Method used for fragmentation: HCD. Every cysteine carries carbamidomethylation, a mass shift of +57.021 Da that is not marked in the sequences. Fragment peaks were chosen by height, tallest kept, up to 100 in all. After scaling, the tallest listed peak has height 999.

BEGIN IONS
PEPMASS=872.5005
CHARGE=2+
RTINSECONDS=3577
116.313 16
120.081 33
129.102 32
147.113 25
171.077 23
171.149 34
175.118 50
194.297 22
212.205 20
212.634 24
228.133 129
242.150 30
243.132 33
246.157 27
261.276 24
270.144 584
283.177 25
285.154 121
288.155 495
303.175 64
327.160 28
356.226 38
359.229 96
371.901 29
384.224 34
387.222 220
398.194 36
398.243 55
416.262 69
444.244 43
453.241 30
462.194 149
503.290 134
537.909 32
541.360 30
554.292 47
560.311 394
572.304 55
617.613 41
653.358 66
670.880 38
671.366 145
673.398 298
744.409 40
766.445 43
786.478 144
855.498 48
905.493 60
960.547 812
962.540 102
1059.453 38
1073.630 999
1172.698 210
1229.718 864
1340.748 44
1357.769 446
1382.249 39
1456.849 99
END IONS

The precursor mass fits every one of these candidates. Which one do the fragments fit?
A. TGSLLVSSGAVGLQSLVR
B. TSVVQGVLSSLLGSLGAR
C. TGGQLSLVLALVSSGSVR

Choice B (TSVVQGVLSSLLGSLGAR).

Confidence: confident
Explained peaks:
171.077 → b2-H2O
175.118 → y1
228.133 → int(VQ)
242.150 → int(LGA)
246.157 → y2
270.144 → b3-H2O
285.154 → int(VQG)
288.155 → b3
303.175 → y3
359.229 → a4
384.224 → int(VVQG)
387.222 → b4
416.262 → y4
503.290 → y5
554.292 → b6-H2O
560.311 → y6
572.304 → b6
653.358 → b7-H2O
670.880 → y14-NH3++
671.366 → b7
673.398 → y7
766.445 → b8-H2O
786.478 → y8
855.498 → y9-H2O
960.547 → y10
1073.630 → y11
1172.698 → y12
1229.718 → y13
1340.748 → y14-NH3
1357.769 → y14
1456.849 → y15